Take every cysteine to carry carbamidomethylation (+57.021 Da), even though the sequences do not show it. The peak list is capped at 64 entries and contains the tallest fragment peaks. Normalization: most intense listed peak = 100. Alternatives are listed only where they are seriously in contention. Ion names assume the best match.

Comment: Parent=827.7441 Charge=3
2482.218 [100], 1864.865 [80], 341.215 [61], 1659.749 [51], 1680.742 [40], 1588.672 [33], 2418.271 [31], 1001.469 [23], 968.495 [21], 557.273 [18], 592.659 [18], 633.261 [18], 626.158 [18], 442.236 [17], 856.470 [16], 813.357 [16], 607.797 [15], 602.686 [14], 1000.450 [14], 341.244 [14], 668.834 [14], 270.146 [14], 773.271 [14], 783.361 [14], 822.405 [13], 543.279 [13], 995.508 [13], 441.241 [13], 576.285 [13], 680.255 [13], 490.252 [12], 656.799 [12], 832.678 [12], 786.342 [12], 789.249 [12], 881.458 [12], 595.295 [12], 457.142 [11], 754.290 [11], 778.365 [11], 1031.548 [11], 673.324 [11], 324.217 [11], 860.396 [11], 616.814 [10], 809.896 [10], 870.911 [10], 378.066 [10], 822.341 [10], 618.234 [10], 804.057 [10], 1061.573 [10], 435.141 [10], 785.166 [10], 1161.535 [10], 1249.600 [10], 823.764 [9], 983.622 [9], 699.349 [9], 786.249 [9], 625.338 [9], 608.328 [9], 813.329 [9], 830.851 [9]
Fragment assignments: y3+ = 341.215, y9+ = 1031.548, y11+ = 1249.600, b7+ = 881.458, b7++ = 441.241, b8+ = 968.495, b10++ = 616.814, b13++ = 783.361, b14+ = 1680.742, b16+ = 1864.865, y15-H2O++ = 860.396, b9-H2O++ = 557.273, b10-H2O++ = 607.797, b11-H2O++ = 673.324
Peptide: IDYRPVHSYTMSDDIAYIPPK
Confidence in the match: high, 90%
Molecular formula: C113H169N27O34S; Calculated monoisotopic mass: 2480.2046 Da; Cleavages seen: 8 of 20; From protein: Succinate dehydrogenase flavoprotein subunit (CCNA_03642, A0A0H3CCQ9); Protein positions: 571-591; Residues whose order the peaks leave open: I1-H7, Y9-T10, M11-S12, I15-A16, Y17-I18, P19-K21

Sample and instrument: The sample material stems from Caulobacter vibrioides NA1000. Digestion of the proteins employed trypsin. The mass spectrometer was timsTOF Pro.